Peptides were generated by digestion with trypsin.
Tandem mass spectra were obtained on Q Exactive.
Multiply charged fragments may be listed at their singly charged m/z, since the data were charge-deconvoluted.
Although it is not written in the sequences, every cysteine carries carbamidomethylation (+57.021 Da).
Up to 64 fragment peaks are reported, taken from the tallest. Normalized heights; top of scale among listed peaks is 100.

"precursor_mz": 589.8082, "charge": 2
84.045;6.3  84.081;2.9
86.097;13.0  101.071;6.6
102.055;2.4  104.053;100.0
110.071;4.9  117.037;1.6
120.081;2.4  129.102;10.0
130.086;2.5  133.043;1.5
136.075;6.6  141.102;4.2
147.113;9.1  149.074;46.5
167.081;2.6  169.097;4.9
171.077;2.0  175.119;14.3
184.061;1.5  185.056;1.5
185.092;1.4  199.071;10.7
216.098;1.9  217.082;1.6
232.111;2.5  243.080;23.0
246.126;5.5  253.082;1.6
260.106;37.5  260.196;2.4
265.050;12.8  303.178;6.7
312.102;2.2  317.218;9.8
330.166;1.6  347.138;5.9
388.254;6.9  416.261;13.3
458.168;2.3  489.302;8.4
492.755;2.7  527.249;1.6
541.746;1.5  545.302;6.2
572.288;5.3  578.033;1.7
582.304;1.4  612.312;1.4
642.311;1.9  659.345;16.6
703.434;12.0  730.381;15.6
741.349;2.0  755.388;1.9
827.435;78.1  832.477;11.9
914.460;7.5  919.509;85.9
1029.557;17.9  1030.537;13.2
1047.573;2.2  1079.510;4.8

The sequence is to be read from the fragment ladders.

Given a precursor m/z of 589.8082 and a charge of 2+, the neutral mass equals 1177.602 Da.

The y series goes from the C-terminus, and its starting value is water plus a proton (19.018):
y1 147.113: +128.095 = K
y2 260.196: +113.083 = L/I
y3 317.218: +57.022 = G
y4 388.254: +71.036 = A
y5 489.302: +101.048 = T
y7 703.434: +214.132 = maybe L/I + T; order not shown
y8 832.477: +129.043 = E
y9 919.509: +87.032 = S
y10 1047.573: +128.064 = Q
Whole peptide (MH+) minus the last y ion: 131.04 = M

b ladder, read from the N-terminal end, beginning with a proton (1.007):
b2 260.106: +259.099 = maybe C(+57.02) + V, or M + Q; order not shown
b3 347.138: +87.032 = S

Combined: MQSE[214.132 Da]TAGLK. These steps give only the mass of each gap. Read L as L or I.

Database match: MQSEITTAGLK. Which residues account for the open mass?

214.132 Da is IT, whose residues add up to 214.132.
Whole peptide: calculated 1177.601 Da, measured 1177.602.

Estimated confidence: confident, 99%
Assigned peaks:
- Imm-M, 104.053
- y9, 919.509
- b2, 260.106
- b2-NH3, 243.080
- y10-H2O, 1029.557
- y10-NH3, 1030.537
- Imm-L/I, 86.097
- y7, 703.434
- y8, 832.477
- internal SE-H2O, 199.071
- y1-H2O, 129.102
- y3, 317.218
- y1, 147.113
- y5, 489.302
- y4, 388.254
- Imm-Q, 101.071
- Imm-E-H2O, 84.045
- b3, 347.138
- Imm-K-NH3, 84.081
- y1-NH3, 130.086
- a2, 232.111
- y2, 260.196
- Imm-E, 102.055
- b4-H2O, 458.168
- y10, 1047.573
- internal QS, 216.098
- internal SEI, 330.166
- internal SE, 217.082